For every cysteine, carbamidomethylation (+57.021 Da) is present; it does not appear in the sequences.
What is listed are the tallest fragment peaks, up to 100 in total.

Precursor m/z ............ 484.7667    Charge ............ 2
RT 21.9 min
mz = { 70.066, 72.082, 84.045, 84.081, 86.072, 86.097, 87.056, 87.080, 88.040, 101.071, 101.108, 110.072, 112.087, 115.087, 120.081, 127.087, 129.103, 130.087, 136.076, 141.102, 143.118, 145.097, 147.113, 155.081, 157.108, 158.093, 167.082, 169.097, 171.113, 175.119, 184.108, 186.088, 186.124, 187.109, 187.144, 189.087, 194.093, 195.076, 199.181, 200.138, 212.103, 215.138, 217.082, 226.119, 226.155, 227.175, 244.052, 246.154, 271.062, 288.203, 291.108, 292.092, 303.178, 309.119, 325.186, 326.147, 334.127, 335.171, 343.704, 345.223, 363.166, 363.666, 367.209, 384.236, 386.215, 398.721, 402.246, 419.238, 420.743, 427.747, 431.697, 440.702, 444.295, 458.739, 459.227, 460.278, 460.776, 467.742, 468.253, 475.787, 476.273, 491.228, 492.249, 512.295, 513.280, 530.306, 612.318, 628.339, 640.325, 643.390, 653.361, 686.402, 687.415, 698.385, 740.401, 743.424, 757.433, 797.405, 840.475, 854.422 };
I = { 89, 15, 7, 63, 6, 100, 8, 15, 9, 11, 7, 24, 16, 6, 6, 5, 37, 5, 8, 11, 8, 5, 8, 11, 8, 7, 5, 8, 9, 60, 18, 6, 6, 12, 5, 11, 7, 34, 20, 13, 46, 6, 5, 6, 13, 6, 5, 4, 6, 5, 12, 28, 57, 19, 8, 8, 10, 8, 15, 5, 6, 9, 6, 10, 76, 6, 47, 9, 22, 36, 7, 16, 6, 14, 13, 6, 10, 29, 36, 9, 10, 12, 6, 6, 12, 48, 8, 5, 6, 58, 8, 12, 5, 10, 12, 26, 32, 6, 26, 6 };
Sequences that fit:
- NPNLQVGAR, probability 99%
Formula: C40H69N15O13; Monoisotopic mass: 967.5199 Da; Error: -1.1 ppm; Explained intensity: 47%; Bond coverage: 8 of 8; Protein match: AB hydrolase-1 domain-containing protein (FRAAL2568, Q0RMN2); Protein's organism: Frankia alni; Neutral mass: 967.519 Da; Stretches of unproven order: none
Matched peaks: imm(L/I) 86.097 | imm(P) 70.066 | y1 175.119 | y6 643.390 | y3 303.178 | y5 530.306 | y4 402.246 | b2 212.103 | y8^2 427.747 | b2-NH3 195.076 | y7 757.433 | b3-NH3 309.119 | a2 184.108 | imm(R-NH3) 112.087 | imm(V) 72.082 | y5-NH3 513.280 | y7-NH3 740.401 | imm(Q) 101.071 | y4-H2O 384.236 | y8-NH3^2 419.238 | a1 87.056 | y1-H2O 157.108 | b3 326.147 | PNL internal 325.186 | b2-H2O 194.093 | y1-NH3 158.093 | imm(Q-NH3) 84.045 | y2 246.154

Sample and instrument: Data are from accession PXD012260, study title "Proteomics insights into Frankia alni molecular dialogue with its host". Species sampled: Frankia alni ACN14a. Proteins were cut into peptides with trypsin. Instrument = Q Exactive.